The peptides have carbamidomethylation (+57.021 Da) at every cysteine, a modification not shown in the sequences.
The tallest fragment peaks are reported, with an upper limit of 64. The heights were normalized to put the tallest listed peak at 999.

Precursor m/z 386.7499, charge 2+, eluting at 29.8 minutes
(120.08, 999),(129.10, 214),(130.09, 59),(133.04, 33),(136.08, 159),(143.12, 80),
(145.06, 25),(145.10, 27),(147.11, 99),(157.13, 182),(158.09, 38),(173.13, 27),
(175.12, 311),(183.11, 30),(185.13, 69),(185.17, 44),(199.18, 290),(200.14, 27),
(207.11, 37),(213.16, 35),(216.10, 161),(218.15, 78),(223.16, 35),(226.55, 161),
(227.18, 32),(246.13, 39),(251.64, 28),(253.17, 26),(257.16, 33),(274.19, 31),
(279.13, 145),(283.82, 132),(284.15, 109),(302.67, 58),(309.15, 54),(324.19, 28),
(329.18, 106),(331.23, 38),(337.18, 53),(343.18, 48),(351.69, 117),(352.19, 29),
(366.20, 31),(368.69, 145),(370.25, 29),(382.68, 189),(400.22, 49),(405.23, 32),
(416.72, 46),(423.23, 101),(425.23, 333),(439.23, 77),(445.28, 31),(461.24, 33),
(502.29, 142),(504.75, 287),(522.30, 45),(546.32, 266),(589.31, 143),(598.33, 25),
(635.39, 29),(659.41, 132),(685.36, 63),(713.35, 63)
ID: IITNLAK
Conf.: 95%
Mods: none | Formula: C35H65N9O10 | Precursor mass error: -0.2 ppm | Share of listed intensity explained: 19% | Bonds covered: 6 of 6 | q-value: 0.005 | Protein match: M42 family peptidase (CBS1_01645, A0ABX5QQC6) | Protein positions: 260-266 | Species: Fervidobacterium changbaicum | Observed mass: 771.485 Da | Specificity: one end was not made by the enzyme | Order not fixed by the main ion series: none
Fragment matches: y_1 = 147.11, y_2 = 218.15, y_3 = 331.23, y_4 = 445.28, y_5 = 546.32, y_6 = 659.41, b_2 = 227.18, y_1-H2O = 129.10, y_1-NH3 = 130.09, y_2-H2O = 200.14, a_2 = 199.18

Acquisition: The sample was obtained from Fervidobacterium changbaicum. Sample details: strain: CBS-1; genome: CP026721. Protease used: trypsin. Measured on Orbitrap Exploris 480.